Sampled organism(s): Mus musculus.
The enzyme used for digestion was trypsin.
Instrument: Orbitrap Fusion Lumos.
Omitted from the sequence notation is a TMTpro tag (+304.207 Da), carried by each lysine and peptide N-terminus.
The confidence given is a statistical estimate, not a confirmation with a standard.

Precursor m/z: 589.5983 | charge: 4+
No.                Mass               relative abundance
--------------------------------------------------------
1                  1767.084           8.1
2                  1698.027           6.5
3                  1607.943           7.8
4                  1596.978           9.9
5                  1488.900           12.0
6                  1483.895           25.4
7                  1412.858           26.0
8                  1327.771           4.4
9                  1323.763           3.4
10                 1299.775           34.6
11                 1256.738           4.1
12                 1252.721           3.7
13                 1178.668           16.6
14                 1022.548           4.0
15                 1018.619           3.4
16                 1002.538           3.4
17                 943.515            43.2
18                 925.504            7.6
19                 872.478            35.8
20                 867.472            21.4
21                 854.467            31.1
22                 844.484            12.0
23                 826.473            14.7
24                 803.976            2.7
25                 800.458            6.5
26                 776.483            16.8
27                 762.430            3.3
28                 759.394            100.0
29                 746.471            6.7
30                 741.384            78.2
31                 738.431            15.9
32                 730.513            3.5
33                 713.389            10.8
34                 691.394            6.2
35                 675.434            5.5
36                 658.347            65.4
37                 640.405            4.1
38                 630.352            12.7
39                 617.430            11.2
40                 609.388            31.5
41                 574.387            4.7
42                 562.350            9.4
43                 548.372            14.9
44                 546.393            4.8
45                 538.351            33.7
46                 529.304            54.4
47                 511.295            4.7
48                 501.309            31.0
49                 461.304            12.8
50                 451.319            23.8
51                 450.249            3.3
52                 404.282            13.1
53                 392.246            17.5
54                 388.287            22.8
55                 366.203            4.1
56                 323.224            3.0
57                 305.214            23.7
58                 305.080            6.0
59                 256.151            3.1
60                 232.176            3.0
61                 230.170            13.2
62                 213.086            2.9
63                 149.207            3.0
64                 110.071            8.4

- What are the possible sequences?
  SHETLAIKEEASK (99%)

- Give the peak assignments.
  110.071 -> imm. H; 256.151 -> b2-H2O 2+; 305.214 -> cleaved tag; 392.246 -> b1; 451.319 -> y1; 501.309 -> a2; 511.295 -> b2-H2O; 529.304 -> b2; 538.351 -> y2; 546.393 -> int(IK); 562.350 -> int(KE); 609.388 -> y3; 617.430 -> int(AIK); 630.352 -> a3; 658.347 -> b3; 675.434 -> int(IKE); 691.394 -> int(KEE); 730.513 -> int(LAIK); 738.431 -> y4; 741.384 -> b4-H2O; 746.471 -> int(AIKE); 759.394 -> b4; 762.430 -> int(KEEA); 844.484 -> a5; 854.467 -> b5-H2O; 867.472 -> y5; 872.478 -> b5; 925.504 -> b6-H2O; 943.515 -> b6; 1299.775 -> y6; 1412.858 -> y7; 1483.895 -> y8; 1488.900 -> b8; 1596.978 -> y9; 1698.027 -> y10